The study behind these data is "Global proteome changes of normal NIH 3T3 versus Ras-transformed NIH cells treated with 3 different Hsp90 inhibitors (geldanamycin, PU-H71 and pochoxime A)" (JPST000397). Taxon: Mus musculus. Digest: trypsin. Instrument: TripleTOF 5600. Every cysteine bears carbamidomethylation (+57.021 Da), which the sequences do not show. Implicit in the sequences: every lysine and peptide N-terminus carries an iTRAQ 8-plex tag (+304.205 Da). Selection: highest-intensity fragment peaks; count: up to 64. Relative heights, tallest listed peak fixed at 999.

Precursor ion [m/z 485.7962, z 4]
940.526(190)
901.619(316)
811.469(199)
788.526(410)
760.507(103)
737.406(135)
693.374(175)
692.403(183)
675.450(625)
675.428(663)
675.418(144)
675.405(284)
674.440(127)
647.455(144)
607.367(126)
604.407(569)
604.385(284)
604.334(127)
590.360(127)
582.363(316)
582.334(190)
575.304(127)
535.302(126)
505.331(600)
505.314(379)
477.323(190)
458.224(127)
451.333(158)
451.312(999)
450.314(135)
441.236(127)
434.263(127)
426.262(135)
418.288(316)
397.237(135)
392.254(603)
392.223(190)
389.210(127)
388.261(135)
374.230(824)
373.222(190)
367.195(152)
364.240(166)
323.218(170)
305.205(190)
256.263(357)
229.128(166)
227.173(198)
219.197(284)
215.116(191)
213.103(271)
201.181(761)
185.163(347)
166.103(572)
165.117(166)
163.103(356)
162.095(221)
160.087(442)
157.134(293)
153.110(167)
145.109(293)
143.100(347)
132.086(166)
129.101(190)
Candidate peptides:
1. SLVALLVETQMK (confident, 99%)
Modifications: only the fixed ones
Molecular formula: C73[13C]14H154N20[15N]2O24S
Calculated monoisotopic mass: 1939.1637 Da
Explained intensity: 29%
Bonds covered: 10 of 11
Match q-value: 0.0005
Neutral mass: 1939.156 Da
Peak identities:
940.526(190) "y5"
901.619(316) "b6"
811.469(199) "y4"
788.526(410) "b5"
760.507(103) "unassigned"
737.406(135) "unassigned"
693.374(175) "unassigned"
692.403(183) "unassigned"
675.450(625) "unassigned"
675.428(663) "b4"
675.418(144) "unassigned"
675.405(284) "unassigned"
674.440(127) "unassigned"
647.455(144) "unassigned"
607.367(126) "unassigned"
604.407(569) "b3"
604.385(284) "unassigned"
604.334(127) "unassigned"
590.360(127) "unassigned"
582.363(316) "y2"
582.334(190) "unassigned"
575.304(127) "unassigned"
535.302(126) "unassigned"
505.331(600) "b2"
505.314(379) "unassigned"
477.323(190) "unassigned"
458.224(127) "int VETQ"
451.333(158) "unassigned"
451.312(999) "y1"
450.314(135) "unassigned"
441.236(127) "unassigned"
434.263(127) "unassigned"
426.262(135) "unassigned"
418.288(316) "unassigned"
397.237(135) "y4-H2O²⁺"
392.254(603) "b1"
392.223(190) "unassigned"
389.210(127) "unassigned"
388.261(135) "unassigned"
374.230(824) "unassigned"
373.222(190) "unassigned"
367.195(152) "unassigned"
364.240(166) "unassigned"
323.218(170) "unassigned"
305.205(190) "unassigned"
256.263(357) "unassigned"
229.128(166) "unassigned"
227.173(198) "unassigned"
219.197(284) "unassigned"
215.116(191) "unassigned"
213.103(271) "unassigned"
201.181(761) "unassigned"
185.163(347) "unassigned"
166.103(572) "unassigned"
165.117(166) "unassigned"
163.103(356) "unassigned"
162.095(221) "unassigned"
160.087(442) "unassigned"
157.134(293) "unassigned"
153.110(167) "unassigned"
145.109(293) "unassigned"
143.100(347) "unassigned"
132.086(166) "unassigned"
129.101(190) "unassigned"